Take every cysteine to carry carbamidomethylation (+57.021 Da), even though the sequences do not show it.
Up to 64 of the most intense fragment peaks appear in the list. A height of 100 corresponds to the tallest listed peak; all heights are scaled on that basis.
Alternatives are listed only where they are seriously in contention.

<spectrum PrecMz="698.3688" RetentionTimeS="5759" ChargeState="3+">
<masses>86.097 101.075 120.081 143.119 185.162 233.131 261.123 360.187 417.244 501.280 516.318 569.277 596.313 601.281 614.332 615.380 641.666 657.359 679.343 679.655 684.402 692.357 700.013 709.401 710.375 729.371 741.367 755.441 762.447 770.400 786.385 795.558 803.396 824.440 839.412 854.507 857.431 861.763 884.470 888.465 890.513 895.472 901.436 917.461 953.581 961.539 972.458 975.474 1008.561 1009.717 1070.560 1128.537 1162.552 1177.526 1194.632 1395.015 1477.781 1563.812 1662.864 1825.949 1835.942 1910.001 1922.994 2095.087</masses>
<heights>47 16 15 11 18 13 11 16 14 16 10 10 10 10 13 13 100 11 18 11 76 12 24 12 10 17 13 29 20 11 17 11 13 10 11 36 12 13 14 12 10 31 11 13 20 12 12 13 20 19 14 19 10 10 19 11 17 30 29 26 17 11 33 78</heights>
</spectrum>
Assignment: GLPYVSGPQWLADHVLQGR, 0.99
Elemental formula: C96H145N27O26; Calculated mass: 2092.0854 Da; Mass error: -0.4 ppm; Matched intensity: 31%; Cleavages seen: 10 of 18; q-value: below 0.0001; Precursor neutral mass: 2092.085 Da; Order taken from the database: G1-L2, S6-G7, P8-Q9, H14-R19
Assignments: 641.666 y17^3, 86.097 imm. L/I, 1922.994 y17, 895.472 y8, 1563.812 y14, 1662.864 y15, 1825.949 y16, 1008.561 y9, 1194.632 y10, 709.401 y6, 692.357 prec-18^3, 143.119 a2, 710.375 y12^2, 824.440 y7

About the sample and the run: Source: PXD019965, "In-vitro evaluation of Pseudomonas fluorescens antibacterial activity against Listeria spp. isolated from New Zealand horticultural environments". The sample was obtained from Pseudomonas fluorescens. Recorded for this sample: material: cells; medium: BHI broth; time: 24 h growth; extract: whole-cell lysate, tryptic digest. Enzyme used for proteolysis: trypsin. The peptides were measured on TripleTOF 6600.